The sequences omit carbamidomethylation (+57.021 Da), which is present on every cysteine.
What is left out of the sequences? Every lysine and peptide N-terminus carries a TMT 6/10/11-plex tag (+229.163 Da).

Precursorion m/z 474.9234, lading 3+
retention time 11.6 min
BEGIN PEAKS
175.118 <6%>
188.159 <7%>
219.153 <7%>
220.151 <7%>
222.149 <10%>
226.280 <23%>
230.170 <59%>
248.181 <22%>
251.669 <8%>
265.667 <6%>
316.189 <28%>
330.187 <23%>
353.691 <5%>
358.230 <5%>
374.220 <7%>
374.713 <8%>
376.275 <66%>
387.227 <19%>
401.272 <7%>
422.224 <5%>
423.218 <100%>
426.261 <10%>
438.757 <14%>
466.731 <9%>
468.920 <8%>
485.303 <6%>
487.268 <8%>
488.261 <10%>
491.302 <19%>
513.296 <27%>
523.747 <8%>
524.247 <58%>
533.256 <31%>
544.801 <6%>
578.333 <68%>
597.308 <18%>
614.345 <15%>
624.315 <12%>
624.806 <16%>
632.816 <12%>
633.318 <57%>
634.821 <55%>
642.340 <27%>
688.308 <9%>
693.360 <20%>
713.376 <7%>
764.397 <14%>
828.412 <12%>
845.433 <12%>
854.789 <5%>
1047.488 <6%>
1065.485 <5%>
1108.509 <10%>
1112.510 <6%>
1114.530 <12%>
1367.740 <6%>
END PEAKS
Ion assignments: 376.275: y1, 491.302: y2, 578.333: y3, 693.360: y4, 764.397: y5, 222.149: b2++, 265.667: b3++, 330.187: b4++, 845.433: b6, 423.218: b6++, 466.731: b7++, 1047.488: b8, 524.247: b8++, 426.261: b2-NH3, 513.296: b3-NH3, 642.340: b4-NH3, 713.376: b5-NH3, 468.920: precursor-H2O+++, 230.170: cleaved tag
Proposed peptide: GRSEADSDK [99%]
Monoisotopic mass: 1421.7516 Da | Error: -2.3 ppm | Intensity explained: 53% | Bond coverage: 7 of 8 | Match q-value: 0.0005 | From protein: Desmoplakin (DSP, P15924) | Order taken from the database: G1-R2

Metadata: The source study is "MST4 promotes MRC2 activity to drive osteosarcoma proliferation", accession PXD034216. The sample was taken from Homo sapiens. Experimental condition: strain: SaOS-2; material: osteosarcoma cells; tmt mix: MST4 overexpression and empty vector control, three replicates each. enzyme=trypsin. The measurements used Orbitrap Fusion as the mass spectrometer and HCD for fragmentation.